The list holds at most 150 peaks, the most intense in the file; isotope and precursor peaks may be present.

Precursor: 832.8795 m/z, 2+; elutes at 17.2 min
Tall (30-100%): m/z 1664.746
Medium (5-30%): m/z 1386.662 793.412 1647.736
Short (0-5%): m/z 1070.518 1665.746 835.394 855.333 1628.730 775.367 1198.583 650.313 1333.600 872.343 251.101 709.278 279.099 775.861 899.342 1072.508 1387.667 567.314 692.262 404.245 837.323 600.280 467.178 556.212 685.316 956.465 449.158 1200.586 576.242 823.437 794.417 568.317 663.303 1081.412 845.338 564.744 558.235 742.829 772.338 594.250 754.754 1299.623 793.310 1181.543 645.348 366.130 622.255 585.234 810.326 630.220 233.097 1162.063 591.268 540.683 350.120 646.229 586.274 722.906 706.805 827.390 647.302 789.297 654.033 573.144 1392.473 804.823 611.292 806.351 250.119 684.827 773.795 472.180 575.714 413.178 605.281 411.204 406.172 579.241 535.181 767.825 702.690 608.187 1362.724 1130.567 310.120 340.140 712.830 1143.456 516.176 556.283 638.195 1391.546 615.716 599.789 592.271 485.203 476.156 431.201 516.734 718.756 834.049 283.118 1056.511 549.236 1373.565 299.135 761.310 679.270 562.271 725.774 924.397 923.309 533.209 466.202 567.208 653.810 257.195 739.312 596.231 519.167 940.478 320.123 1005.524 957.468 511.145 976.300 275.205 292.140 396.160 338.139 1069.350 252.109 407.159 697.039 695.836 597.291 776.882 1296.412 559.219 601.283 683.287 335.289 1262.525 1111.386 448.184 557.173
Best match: DYSTQNYPEYEKK 99%
PTMs: none | Formula: C74H105N17O27 | Explained intensity: 70% | Protein match: Protease-4 (SAMN05444388_101194, A0A1M5G010) | Protein's organism: Flavobacterium johnsoniae | Measured neutral mass: 1663.744 Da | Order not fixed by the main ion series: P8-E9
Fragment assignments: 275.205 = y2, 404.245 = y3, 567.314 = y4, 793.412 = y6, 956.465 = y7, 1070.518 = y8, 1198.583 = y9, 599.789 = y9^2+, 1299.623 = y10, 650.313 = y10^2+, 1386.662 = y11, 775.367 = y12^2+, 279.099 = b2, 366.130 = b3, 467.178 = b4, 709.278 = b6, 872.343 = b7, 1181.543 = y9-NH3, 591.268 = y9-NH3^2+, 684.827 = y11-H2O^2+, 685.316 = y11-NH3^2+, 692.262 = b6-NH3, 855.333 = b7-NH3, 1081.412 = b9-NH3, 251.101 = a2, 338.139 = a3, 1664.746 = precursor, 406.172 = QNY internal, 647.302 = PEYEK internal, 568.317 = y4 iso1, 794.417 = y6 iso1, 957.468 = y7 iso1, 1387.667 = y11 iso1, 1665.746 = precursor iso1

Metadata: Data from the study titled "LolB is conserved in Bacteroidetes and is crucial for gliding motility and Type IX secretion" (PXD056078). The biological material was derived from Flavobacterium johnsoniae. Protein cleavage by trypsin. Instrument for these spectra: timsTOF Pro.